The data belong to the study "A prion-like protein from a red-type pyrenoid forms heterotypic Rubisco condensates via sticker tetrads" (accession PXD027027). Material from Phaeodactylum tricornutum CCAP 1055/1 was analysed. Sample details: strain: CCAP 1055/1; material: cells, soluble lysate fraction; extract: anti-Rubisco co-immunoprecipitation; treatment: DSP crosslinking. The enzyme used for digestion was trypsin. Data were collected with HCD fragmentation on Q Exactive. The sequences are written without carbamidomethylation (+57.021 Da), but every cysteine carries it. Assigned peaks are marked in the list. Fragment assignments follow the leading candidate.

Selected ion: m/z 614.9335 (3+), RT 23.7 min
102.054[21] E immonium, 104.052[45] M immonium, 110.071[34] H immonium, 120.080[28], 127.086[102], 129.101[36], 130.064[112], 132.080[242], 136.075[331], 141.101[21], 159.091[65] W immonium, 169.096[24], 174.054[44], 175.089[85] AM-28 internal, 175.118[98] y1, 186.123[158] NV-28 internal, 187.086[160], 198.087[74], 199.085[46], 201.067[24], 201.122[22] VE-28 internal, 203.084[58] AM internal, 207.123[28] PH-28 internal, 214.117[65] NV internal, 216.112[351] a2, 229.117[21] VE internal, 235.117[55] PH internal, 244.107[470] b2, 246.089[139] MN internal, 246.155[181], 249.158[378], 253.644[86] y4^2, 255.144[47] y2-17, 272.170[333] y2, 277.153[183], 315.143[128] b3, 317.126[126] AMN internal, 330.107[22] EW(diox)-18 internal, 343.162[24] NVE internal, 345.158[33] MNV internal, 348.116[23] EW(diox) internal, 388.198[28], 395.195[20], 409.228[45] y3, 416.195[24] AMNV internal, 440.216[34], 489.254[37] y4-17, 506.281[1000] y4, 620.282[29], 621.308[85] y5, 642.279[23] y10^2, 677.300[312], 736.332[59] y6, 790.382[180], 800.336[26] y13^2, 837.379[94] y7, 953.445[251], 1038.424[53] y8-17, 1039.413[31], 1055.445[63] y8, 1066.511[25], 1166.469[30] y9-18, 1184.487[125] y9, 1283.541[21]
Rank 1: GWAMNVEW(diox)TDDPHPR
Confidence: probable
PTMs: dioxidation on W8; Error: -0.2 ppm; Matched intensity: 59%; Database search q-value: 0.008; Source protein: Multifunctional fusion protein (rbcS, A0T0E2); Position in protein: 30-44; Protein's organism: Phaeodactylum tricornutum; Observed mass: 1841.779 Da